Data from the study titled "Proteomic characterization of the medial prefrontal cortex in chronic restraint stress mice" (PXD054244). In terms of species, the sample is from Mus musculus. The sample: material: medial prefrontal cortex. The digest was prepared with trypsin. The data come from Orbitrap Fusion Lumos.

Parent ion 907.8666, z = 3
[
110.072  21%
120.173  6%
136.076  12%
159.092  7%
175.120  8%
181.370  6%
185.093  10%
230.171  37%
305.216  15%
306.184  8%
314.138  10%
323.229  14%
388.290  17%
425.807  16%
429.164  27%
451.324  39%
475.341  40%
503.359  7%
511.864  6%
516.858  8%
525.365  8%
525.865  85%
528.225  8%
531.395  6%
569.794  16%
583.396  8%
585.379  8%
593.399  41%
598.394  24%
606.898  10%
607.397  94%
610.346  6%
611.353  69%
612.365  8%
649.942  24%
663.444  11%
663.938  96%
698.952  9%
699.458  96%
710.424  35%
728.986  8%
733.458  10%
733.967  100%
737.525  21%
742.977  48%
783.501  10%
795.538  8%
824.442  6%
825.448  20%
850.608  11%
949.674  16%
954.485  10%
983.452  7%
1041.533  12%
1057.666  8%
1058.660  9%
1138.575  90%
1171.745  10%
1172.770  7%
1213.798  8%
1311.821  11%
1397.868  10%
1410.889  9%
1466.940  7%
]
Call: (tmtpro)-K(tmtpro)LVTYLASVPSEDVC(cam)K(tmtpro) [confident]
Mods: a TMTpro tag on the N-terminus, a TMTpro tag on K1, carbamidomethylation on C15 and a TMTpro tag on K16; Chemical formula: C104[13C]21H208N22[15N]6O35S; Monoisotopic mass: 2720.5604 Da; Mass error: +6.4 ppm; Bond coverage: 15 of 15; Precursor neutral mass: 2720.578 Da; Order not shown by the fragments: none
Peak assignments: 136.076 [imm. Y], 185.093 [int(PS)], 305.216 [whole tag], 306.184 [y2++], 314.138 [int(PSE)], 425.807 [b2++], 429.164 [int(PSED)], 451.324 [y1], 475.341 [b3++], 516.858 [b4-H2O++], 525.865 [b4++], 569.794 [y7++], 598.394 [b5-H2O++], 607.397 [b5++], 611.353 [y2], 663.938 [b6++], 699.458 [b7++], 710.424 [y3], 733.967 [b8-H2O++], 737.525 [b1], 742.977 [b8++], 783.501 [b9-H2O++], 825.448 [y4], 850.608 [b2], 949.674 [b3], 954.485 [y5], 1041.533 [y6], 1138.575 [y7], 1213.798 [b5], 1466.940 [b8-H2O]